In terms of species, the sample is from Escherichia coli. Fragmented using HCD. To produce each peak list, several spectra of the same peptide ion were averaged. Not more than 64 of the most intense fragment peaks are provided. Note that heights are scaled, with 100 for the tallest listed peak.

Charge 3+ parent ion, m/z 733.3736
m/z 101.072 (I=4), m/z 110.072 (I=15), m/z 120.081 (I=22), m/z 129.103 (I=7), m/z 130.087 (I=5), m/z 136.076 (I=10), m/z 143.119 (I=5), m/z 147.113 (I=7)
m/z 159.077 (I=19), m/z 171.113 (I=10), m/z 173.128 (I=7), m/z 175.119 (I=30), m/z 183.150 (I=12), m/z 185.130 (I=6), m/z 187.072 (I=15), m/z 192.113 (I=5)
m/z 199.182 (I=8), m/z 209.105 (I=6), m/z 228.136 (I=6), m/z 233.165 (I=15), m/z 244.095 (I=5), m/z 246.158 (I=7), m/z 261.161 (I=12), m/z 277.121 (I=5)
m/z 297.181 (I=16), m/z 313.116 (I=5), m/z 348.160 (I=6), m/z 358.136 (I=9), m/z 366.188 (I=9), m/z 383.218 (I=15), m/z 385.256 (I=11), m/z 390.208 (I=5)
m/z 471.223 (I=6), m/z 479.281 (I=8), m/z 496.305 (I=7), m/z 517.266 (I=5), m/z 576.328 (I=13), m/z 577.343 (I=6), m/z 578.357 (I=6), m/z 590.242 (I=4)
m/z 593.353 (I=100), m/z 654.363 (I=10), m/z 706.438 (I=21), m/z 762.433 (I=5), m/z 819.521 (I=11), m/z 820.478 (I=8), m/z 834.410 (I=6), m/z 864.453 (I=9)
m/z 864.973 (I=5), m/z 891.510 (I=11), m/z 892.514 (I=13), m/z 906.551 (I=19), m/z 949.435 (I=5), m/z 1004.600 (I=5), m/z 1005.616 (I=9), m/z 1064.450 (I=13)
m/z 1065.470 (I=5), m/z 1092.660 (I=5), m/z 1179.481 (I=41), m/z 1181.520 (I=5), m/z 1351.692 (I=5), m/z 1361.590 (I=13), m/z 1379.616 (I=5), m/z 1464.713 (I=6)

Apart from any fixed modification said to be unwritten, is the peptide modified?
Reportable modification: yes; a sodium ion in place of a proton on D9.

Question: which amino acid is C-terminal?
Arginine (R).

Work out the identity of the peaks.
175.119 (y1 +R); 246.158 (y2 +A); 383.218 (y3 +H); 192.113 (y3²⁺); 496.305 (y4 +L); 593.353 (y5 +P); 297.181 (y5²⁺); 706.438 (y6 +L); 819.521 (y7 +L); 906.551 (y8 +S); 864.453 (y15²⁺); 187.072 (b2 +DA); 244.095 (b3 +G); 358.136 (b4 +N); 471.223 (b5 +I); 949.435 (b9); 1064.450 (b10 +D); 1179.481 (b11 +D); 1379.616 (b13 +IS); 366.188 (y3-NH3); 479.281 (y4-NH3); 576.328 (y5-NH3); 1361.590 (b13-H2O); 159.077 (a2); 209.105 (int(HA)); 228.136 (int(NI)); 110.072 (H immonium); 1065.470 (b10 M+1)

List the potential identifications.
  DAGNIIIDDDDISLLPLHAR with a sodium ion in place of a proton (+21.982 Da); the site is not settled, 99%

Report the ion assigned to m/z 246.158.
The peak at m/z 246.158 is the ion y2, which here means the last 2 residues (AR), charge 1+.

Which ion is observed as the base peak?
At m/z 593.353 the ion is y5, which denotes the last 5 residues (PLHAR), charge 1+.